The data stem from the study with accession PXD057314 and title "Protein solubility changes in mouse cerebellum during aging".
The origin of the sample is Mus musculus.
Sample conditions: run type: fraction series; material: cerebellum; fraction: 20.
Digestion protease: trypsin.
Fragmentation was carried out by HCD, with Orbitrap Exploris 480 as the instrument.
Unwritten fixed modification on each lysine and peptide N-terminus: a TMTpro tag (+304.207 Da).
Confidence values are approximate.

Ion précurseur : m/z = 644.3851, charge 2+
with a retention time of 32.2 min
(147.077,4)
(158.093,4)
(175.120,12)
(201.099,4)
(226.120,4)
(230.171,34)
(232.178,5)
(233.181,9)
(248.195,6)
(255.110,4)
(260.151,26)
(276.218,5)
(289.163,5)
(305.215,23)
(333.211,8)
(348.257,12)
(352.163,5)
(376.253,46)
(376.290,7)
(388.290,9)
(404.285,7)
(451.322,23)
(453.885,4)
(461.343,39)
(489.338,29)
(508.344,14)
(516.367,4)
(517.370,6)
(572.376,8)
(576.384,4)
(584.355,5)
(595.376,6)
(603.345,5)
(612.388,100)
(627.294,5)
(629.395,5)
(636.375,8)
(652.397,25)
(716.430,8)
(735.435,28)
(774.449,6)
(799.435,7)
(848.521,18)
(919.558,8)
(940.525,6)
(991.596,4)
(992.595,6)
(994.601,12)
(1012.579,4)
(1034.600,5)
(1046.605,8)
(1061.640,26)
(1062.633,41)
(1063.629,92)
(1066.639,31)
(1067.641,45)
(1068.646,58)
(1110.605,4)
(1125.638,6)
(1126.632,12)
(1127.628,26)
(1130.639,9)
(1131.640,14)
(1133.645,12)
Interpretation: ALM[Oxidation]GSGK, probability 60%; alternatively AIM[Oxidation]GSGK, probability 40%
Observed mass: 1286.756 Da
Assignments (top candidate):
mz,ion
305.215,intact tag
348.257,a1
376.253,b1
451.322,y1
461.343,a2
489.338,b2
508.344,y2
572.376,b3-CH4SO
595.376,y3
612.388,p-CH4SO++
629.395,b4-CH4SO
636.375,b3
652.397,y4
716.430,b5-CH4SO
735.435,y5-CH4SO
799.435,y5
848.521,y6-CH4SO